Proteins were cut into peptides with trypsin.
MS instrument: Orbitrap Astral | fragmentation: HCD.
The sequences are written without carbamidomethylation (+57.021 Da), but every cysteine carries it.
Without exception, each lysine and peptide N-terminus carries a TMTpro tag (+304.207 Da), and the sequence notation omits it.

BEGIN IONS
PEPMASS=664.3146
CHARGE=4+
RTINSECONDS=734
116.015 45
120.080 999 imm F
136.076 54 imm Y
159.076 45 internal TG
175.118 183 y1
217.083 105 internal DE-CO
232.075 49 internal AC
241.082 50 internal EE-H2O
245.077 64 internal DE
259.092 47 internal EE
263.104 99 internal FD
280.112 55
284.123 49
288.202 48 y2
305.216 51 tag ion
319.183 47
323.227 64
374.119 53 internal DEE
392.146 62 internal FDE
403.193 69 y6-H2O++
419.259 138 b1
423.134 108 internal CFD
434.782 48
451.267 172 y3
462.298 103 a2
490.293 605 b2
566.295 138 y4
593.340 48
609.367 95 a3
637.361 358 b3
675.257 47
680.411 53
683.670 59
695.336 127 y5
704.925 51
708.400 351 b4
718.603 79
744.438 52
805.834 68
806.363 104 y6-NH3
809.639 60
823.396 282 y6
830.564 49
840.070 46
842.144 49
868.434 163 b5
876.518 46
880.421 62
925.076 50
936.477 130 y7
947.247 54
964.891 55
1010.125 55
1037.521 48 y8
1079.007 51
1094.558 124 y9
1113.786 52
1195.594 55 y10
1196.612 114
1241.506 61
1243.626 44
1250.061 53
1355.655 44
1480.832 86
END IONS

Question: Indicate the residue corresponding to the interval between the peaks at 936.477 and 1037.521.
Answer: The difference is 101.044, which corresponds to threonine (T), residue mass 101.048.

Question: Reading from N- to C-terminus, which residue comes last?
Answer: The residue is arginine (R).

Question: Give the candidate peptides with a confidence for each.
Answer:
1. NAFACFDEEATGTIQEDYLR (prob. 99%)

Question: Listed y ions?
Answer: y1, y2, y3, y4, y5, y6, y7, y8, y9 and y10.

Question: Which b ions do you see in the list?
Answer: b1, b2, b3, b4 and b5.

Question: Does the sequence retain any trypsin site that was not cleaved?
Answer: None were missed.

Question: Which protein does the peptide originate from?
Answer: Myosin regulatory light chain 12A (MYL12A, P19105), residues 104 to 123 (not unique: other genes encoding it, 1).